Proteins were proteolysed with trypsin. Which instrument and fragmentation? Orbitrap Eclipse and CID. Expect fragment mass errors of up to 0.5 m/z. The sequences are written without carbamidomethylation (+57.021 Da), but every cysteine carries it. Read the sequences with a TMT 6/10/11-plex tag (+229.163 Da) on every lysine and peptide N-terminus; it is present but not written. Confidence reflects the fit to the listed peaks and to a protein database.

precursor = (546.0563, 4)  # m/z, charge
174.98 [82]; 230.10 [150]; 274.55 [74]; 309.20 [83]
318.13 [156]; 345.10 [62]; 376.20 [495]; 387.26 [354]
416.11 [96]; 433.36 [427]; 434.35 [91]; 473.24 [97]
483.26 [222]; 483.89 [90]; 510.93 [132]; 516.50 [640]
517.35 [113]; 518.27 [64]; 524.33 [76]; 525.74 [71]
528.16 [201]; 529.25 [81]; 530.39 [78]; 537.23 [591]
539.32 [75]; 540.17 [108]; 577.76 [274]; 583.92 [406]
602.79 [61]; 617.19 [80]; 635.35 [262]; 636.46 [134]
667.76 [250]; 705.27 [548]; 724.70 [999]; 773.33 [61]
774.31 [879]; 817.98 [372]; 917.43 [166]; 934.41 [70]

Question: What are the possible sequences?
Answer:
  HVGYSYRLEIVSDGK	high

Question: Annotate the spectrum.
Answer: {"b10++": 724.70, "b11++": 774.31, "b11+++": 516.50, "y10++": 705.27, "y1": 376.20, "y2": 433.36, "b13+++": 583.92, "b5++": 387.26, "y4": 635.35, "b9++": 667.76, "y4++": 318.13, "y4 isotope": 636.46, "y9+++ or y2-NH3": 416.11, "y2 isotope": 434.35, "y3++": 274.55, "b5": 773.33, "b14+++": 602.79}

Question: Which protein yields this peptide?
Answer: Glutamate receptor 1 (Gria1, P23818), residues 449 to 463.

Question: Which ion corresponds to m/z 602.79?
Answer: Ion: b14+++. m/z: 602.79. Corresponds to the first 14 residues (HVGYSYRLEIVSDG), charge 3+.

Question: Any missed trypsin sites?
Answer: 1: after R7.